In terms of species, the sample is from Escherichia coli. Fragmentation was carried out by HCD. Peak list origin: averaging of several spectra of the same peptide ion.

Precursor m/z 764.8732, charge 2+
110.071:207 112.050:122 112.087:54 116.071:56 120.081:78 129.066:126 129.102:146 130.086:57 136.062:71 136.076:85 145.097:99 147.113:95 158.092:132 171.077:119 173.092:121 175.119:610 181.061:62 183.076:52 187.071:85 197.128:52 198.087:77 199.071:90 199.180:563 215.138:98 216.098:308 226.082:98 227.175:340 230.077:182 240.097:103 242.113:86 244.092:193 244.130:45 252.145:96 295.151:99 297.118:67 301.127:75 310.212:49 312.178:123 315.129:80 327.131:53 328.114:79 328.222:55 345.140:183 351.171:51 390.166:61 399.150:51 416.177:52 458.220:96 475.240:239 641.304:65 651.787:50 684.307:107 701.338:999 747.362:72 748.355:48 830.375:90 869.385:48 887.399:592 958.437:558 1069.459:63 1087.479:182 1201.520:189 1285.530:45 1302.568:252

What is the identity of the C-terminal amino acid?
That is arginine (R).

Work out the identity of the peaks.
175.12 (y1 +R) | 312.18 (y2 +H) | 475.24 (y3 +Y) | 701.34 (y5 +PE) | 830.38 (y6 +E) | 887.40 (y7 +G) | 958.44 (y8 +A) | 1087.48 (y9 +E) | 1201.52 (y10 +N) | 1302.57 (y11 +T) | 651.79 (y11^2+) | 227.18 (b2 +IL) | 328.22 (b3 +T) | 158.09 (y1-NH3) | 295.15 (y2-NH3) | 684.31 (y5-NH3) | 869.39 (y7-H2O) | 1069.46 (y9-H2O) | 310.21 (b3-H2O) | 199.18 (a2) | 129.07 (AG internal) | 187.07 (GE internal) | 197.13 (LT-H2O internal) | 198.09 (TN-H2O internal) | 215.14 (LT internal) | 216.10 (TN internal) | 226.08 (NE-H2O internal) | 244.09 (NE internal) | 297.12 (NEA-H2O internal) | 301.13 (YH internal) | 315.13 (NEA internal) | 327.13 (TNE-H2O internal) | 345.14 (TNE internal) | 390.17 (PEY internal) | 416.18 (TNEA internal) | 458.22 (LTNE internal) | 110.07 (H immonium) | 112.09 (R-NH3 immonium) | 136.08 (Y immonium)

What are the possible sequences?
#1 ILTNEAGEPEYHR (prob. 99%)

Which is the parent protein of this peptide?
Putative basic amino acid antiporter YfcC (yfcC, P39263), residues 67 to 79.

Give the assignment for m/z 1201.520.
m/z 1201.520 is labelled y10, which refers to the last 10 residues (NEAGEPEYHR), charge 1+.